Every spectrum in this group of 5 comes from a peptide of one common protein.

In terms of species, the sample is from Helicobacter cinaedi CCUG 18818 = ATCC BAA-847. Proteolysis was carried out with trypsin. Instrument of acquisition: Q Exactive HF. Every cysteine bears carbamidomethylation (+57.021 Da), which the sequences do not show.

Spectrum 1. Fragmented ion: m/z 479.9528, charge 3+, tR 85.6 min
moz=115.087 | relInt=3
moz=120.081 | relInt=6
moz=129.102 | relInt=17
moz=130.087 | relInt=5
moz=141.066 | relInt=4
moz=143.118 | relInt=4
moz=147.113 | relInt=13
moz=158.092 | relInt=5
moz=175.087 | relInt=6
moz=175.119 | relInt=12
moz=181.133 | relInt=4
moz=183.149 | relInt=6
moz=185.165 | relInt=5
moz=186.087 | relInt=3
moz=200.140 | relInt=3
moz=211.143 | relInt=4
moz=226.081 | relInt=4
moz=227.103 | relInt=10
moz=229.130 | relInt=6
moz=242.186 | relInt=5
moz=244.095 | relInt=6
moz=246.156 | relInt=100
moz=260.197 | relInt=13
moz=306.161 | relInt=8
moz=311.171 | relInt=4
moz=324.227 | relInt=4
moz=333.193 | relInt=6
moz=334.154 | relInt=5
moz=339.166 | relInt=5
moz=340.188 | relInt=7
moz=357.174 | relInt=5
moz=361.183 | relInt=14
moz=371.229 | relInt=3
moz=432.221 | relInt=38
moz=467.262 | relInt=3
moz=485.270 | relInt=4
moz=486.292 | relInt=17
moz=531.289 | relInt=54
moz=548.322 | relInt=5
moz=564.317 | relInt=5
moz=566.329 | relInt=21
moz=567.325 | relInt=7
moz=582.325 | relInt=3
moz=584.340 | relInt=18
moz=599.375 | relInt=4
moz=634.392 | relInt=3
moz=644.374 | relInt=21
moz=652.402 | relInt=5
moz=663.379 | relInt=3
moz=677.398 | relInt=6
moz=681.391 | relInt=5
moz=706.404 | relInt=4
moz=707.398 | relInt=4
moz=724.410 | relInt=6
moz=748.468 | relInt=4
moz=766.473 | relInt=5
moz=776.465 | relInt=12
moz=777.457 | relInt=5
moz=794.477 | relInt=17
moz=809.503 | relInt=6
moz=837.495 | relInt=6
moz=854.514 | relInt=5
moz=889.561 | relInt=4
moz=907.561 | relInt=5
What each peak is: 158.092 is y1-NH3, 175.119 is y1, 183.149 is int(PL-CO), 211.143 is int(PL), 226.081 is b2-H2O, 229.130 is y2-NH3, 242.186 is int(LK), 244.095 is b2, 246.156 is y2, 324.227 is int(PLI), 339.166 is b3-H2O, 357.174 is b3, 361.183 is y3, 432.221 is y4, 467.262 is b4-H2O, 485.270 is b4, 531.289 is y5, 566.329 is b5-H2O, 584.340 is b5, 644.374 is y6, 663.379 is b6-H2O, 681.391 is b6, 776.465 is b7-H2O, 777.457 is b7-NH3, 794.477 is b7, 854.514 is y8, 907.561 is b8
Top candidate: ENLKVPLIVADAR
Estimated probability: 99%
Runners-up: n/a

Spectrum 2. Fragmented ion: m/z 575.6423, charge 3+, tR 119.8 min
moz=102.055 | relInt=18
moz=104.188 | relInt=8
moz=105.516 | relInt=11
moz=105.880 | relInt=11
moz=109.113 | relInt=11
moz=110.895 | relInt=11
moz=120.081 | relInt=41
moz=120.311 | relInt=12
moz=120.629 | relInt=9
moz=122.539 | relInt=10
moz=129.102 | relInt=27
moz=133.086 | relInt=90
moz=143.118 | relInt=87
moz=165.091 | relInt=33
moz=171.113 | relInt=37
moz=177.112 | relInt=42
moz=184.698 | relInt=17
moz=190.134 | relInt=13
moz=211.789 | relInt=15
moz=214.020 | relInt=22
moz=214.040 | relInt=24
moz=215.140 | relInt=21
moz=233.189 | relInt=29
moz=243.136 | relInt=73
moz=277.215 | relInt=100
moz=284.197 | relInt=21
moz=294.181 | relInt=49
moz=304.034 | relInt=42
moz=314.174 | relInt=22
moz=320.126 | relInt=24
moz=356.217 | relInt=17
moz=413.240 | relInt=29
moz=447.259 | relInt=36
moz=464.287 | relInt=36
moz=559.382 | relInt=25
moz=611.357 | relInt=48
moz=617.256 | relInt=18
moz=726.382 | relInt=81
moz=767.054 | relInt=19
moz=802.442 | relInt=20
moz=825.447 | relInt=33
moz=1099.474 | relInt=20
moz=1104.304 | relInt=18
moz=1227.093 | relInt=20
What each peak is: 102.055 is Imm-E, 120.081 is Imm-F, 129.102 is y1-H2O, 143.118 is a2, 171.113 is b2, 284.197 is b3, 294.181 is y2, 314.174 is int(EIA), 320.126 is int(DFG), 356.217 is int(LEI), 413.240 is b4, 447.259 is y4-NH3, 464.287 is y4, 611.357 is y5, 726.382 is y6, 825.447 is y7
Top candidate: AVLEIAESSVDFGLFK
Estimated probability: 99%
Runners-up: n/a

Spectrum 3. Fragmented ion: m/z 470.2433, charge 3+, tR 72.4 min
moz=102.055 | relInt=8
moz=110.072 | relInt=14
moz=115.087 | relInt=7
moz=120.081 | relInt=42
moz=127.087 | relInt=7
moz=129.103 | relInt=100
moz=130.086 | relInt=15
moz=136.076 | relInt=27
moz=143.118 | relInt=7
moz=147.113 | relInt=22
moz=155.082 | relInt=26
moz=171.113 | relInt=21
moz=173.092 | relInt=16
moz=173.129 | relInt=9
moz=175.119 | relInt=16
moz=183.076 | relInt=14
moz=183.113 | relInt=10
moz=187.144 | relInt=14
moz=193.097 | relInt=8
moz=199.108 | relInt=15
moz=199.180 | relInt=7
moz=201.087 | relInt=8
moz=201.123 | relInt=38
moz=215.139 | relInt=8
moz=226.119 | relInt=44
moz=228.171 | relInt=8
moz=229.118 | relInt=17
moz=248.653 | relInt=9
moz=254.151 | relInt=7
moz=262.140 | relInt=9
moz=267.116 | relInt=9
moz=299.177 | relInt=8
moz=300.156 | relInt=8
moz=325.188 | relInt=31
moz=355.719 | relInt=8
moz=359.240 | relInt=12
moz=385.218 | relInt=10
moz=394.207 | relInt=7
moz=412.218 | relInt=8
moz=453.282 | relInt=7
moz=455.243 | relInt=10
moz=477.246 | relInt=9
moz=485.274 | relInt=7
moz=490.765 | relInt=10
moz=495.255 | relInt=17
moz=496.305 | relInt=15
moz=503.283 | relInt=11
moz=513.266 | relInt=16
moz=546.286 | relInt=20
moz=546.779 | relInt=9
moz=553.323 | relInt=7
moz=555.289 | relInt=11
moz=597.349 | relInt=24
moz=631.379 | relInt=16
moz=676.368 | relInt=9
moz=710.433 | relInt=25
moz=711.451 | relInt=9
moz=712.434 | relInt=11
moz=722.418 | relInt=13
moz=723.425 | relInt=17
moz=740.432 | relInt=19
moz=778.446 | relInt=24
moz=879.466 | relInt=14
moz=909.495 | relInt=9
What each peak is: 102.055 is a1, 120.081 is Imm-F, 129.103 is y1-H2O, 130.086 is y1-NH3, 147.113 is y1, 173.092 is a2, 183.076 is b2-H2O, 201.087 is b2, 300.156 is b3, 455.243 is y7++, 485.274 is y4-H2O, 490.765 is y8++, 503.283 is y4, 546.286 is y9-H2O++, 546.779 is y9-NH3++, 555.289 is y9++, 631.379 is y5, 778.446 is y6, 909.495 is y7
Top candidate: EAVEAMFKENLK
Estimated probability: 99%
Runners-up: n/a

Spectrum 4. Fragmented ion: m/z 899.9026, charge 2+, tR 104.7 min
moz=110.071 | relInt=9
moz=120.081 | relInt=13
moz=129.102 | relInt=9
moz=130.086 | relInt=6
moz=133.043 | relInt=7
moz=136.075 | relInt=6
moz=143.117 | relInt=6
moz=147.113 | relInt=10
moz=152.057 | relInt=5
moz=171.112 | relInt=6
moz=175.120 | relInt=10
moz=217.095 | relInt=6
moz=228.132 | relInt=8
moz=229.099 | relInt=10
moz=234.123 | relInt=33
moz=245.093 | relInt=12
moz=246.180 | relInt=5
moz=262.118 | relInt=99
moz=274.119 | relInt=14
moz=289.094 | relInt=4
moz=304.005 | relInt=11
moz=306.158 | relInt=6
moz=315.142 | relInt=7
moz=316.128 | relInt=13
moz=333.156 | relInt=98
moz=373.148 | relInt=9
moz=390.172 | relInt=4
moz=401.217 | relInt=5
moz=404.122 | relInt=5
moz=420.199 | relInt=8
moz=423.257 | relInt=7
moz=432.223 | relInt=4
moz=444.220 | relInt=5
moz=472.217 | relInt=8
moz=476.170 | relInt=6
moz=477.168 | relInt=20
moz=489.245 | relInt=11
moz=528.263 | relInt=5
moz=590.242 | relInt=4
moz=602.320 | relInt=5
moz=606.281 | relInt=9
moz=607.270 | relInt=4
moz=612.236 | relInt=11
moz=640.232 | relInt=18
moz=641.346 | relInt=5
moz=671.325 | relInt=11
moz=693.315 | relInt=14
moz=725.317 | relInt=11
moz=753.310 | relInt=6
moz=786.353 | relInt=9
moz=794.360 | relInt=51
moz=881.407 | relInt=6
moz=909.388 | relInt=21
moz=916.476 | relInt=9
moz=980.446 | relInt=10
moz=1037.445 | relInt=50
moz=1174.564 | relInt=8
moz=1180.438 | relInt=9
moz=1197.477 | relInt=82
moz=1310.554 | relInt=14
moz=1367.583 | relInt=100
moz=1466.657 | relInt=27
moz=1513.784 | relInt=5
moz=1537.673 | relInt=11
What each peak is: 120.081 is Imm-F, 133.043 is Imm-C(cam), 143.117 is int(AV-CO), 171.112 is int(AV), 175.120 is y1, 228.132 is int(AVG), 234.123 is a2, 245.093 is b2-NH3, 262.118 is b2, 274.119 is int(SW), 289.094 is int(CGA), 306.158 is y2, 315.142 is b3-H2O, 316.128 is b3-NH3, 333.156 is b3, 404.122 is int(CGAD), 420.199 is y3, 432.223 is b4, 472.217 is b5-NH3, 489.245 is b5, 590.242 is y10-H2O++, 606.281 is y4, 693.315 is y5, 725.317 is y13-NH3++, 794.360 is y6, 909.388 is y7, 1037.445 is y9, 1197.477 is y10, 1310.554 is y11, 1367.583 is y12, 1466.657 is y13, 1537.673 is y14
Top candidate: NFAVGICGADTSWNMR
Estimated probability: 99%
Runners-up: n/a

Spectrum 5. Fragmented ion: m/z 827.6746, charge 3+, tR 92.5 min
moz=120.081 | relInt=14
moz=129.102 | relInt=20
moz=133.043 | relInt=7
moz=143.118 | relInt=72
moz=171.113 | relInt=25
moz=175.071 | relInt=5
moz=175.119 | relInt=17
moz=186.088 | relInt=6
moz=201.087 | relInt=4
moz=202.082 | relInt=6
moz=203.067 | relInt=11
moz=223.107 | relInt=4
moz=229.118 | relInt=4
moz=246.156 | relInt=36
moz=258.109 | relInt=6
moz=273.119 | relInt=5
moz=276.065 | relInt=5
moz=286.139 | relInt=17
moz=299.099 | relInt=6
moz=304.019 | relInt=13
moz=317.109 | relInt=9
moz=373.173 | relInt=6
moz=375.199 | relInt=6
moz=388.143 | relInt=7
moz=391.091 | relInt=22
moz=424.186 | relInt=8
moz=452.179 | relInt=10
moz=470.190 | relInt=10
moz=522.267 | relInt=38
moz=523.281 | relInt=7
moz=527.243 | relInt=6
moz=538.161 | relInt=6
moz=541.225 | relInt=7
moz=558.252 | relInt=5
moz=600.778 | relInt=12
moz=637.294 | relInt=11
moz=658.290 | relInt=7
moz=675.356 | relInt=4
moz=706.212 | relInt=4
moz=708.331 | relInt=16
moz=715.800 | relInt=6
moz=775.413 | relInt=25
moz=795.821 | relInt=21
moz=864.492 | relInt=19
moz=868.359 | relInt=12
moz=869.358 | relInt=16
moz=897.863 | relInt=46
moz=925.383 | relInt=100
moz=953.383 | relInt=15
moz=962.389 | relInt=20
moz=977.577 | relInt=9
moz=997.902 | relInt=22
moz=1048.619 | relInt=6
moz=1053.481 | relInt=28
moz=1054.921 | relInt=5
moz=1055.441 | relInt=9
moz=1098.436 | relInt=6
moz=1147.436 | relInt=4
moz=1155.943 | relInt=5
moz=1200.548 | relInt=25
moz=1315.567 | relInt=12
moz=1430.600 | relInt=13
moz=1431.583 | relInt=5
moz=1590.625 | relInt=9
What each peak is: 120.081 is Imm-F, 133.043 is Imm-C(cam), 143.118 is a2, 171.113 is b2, 175.071 is int(DS-CO), 175.119 is y1, 186.088 is int(NA), 201.087 is int(AE), 202.082 is int(SN), 203.067 is int(DS), 229.118 is int(LD), 246.156 is y2, 258.109 is int(AEG), 273.119 is int(SNA), 276.065 is int(CD), 286.139 is b3, 299.099 is int(DSN-H2O), 317.109 is int(DSN), 373.173 is b4, 375.199 is y3, 388.143 is int(DSNA), 391.091 is int(CDD), 470.190 is b5-NH3, 522.267 is y4, 527.243 is y9++, 538.161 is int(FCDD), 541.225 is b6-NH3, 558.252 is b6, 600.778 is y10++, 637.294 is y5, 658.290 is y11++, 708.331 is y6, 715.800 is y12++, 795.821 is y13++, 868.359 is y7, 869.358 is y14++, 897.863 is y15++, 925.383 is y8, 953.383 is y16-H2O++, 962.389 is y16++, 997.902 is y17++, 1053.481 is y9, 1054.921 is y18++, 1098.436 is y19++, 1147.436 is y20-NH3++, 1155.943 is y20++, 1200.548 is y10, 1315.567 is y11, 1430.600 is y12, 1590.625 is y13
Top candidate: GLDSNAEGFCDDFKGCADFEAR
Estimated probability: 99%
Runners-up: n/a

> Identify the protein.
GMP synthase [glutamine-hydrolyzing] (guaA, A0AAI8MMW1).

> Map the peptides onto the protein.
AVLEIAESSVDFGLFK (111-126), NFAVGICGADTSWNMR (191-206), GLDSNAEGFCDDFKGCADFEAR (240-261), EAVEAMFKENLK (327-338), ENLKVPLIVADAR (335-347).

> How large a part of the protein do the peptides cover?
75 of 583 residues covered (13%).